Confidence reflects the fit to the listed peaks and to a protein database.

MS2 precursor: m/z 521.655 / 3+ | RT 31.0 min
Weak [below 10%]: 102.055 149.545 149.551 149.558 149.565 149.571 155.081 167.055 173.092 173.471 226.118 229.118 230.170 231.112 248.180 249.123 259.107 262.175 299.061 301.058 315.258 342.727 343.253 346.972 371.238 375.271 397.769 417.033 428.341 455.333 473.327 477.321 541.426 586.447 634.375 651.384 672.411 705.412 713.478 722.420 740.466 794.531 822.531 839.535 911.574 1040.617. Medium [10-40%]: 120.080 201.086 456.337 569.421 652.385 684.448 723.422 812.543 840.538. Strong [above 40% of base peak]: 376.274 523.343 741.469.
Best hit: (+229.16)-IIIDGVAEFK(+229.16) (99%)
Modified residues: a TMT 6/10/11-plex tag on the N-terminus and a TMT 6/10/11-plex tag on K10
Backbone bonds with an ion: 9 of 9
Neutral mass: 1561.943 Da
Assignments:
- 376.274: y(1)
- 523.343: y(2)
- 262.175: y(2)^2+
- 652.385: y(3)
- 723.422: y(4)
- 343.253: b(1)
- 456.337: b(2)
- 569.421: b(3)
- 684.448: b(4)
- 741.469: b(5)
- 840.538: b(6)
- 911.574: b(7)
- 1040.617: b(8)
- 634.375: y(3)-18
- 705.412: y(4)-18
- 822.531: b(6)-18
- 315.258: a(1)
- 428.341: a(2)
- 541.426: a(3)
- 713.478: a(5)
- 812.543: a(6)
- 173.092: internal AE-28
- 201.086: internal AE
- 229.118: internal ID
- 102.055: imm E
- 120.080: imm F
- 230.170: intact tag

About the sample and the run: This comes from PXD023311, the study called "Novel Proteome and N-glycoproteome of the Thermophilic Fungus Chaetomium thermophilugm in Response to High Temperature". The biological material was derived from Thermochaetoides thermophila. The sample: strain: CGMCC 3.17990; material: mycelium; medium: CCM medium; time: 3 days growth; temperature: 30, 50 and 55 °C mixed in one TMT set; fraction: 8. Proteolytic enzyme: trypsin. MS2 spectra: HCD, acquired on Q Exactive Plus.